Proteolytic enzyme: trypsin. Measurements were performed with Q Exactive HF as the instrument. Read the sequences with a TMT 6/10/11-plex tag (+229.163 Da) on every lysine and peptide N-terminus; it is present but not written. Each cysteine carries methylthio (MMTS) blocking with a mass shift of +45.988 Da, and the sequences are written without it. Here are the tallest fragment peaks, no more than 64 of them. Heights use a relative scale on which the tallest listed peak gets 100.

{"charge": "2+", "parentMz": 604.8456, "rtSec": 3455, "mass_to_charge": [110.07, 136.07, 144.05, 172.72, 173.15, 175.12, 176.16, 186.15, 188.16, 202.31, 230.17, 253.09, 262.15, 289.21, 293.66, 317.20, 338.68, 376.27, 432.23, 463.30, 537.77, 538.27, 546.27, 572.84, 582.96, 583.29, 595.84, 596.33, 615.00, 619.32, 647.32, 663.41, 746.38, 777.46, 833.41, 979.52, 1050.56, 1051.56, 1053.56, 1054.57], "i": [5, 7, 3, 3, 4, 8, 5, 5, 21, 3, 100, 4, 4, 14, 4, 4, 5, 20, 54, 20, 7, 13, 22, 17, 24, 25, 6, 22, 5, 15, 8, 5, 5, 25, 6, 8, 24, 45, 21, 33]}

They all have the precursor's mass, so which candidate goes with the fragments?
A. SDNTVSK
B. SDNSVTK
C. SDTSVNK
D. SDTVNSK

Best fit: A
Per candidate, the matched b and y ions number 10 for A, 7 for B, 5 for C and 7 for D.

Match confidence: confident
Peak identities: 230.17: tag ion, 289.21: a_1, 317.20: b_1, 376.27: y_1, 432.23: b_2, 463.30: y_2, 546.27: b_3, 595.84: parent-H2O++, 596.33: parent-NH3++, 619.32: a_4, 647.32: b_4, 663.41: y_4, 746.38: b_5, 777.46: y_5, 833.41: b_6